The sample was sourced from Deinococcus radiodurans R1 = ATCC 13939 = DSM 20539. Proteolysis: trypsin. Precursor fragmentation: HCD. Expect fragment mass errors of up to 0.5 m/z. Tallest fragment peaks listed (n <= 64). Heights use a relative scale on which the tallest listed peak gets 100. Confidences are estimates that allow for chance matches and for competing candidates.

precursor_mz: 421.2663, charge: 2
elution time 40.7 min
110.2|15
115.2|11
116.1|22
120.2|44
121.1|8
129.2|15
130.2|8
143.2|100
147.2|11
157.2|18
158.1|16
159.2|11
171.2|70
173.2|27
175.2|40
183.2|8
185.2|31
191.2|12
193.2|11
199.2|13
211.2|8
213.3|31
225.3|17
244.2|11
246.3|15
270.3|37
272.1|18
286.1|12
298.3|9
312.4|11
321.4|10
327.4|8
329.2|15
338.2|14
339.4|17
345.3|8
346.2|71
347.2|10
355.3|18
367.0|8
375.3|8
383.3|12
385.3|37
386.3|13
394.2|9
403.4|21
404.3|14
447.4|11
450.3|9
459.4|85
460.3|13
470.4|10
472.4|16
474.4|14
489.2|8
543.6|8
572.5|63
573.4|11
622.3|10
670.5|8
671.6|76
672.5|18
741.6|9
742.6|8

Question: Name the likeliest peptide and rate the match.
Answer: AVVIIGGGR (99%)

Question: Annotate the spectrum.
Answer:
y1	175.2
y4	346.2
y5	459.4
y6	572.5
y7	671.6
b2	171.2
b3	270.3
b4	383.3
y1-H2O	157.2
y4-NH3	329.2
b4-H2O^2	183.2
a2	143.2
y5 M+1	460.3
y6 M+1	573.4
y7 M+1	672.5

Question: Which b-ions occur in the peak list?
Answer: b2, b3 and b4.

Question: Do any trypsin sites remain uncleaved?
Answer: No site was missed.

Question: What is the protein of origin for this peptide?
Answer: Enoyl-CoA hydratase/3,2-trans-enoyl-CoA isomerase/3-hydroxyacyl-CoA dehydrogenase (DR_1487, Q9RUA4), residues 64 to 72.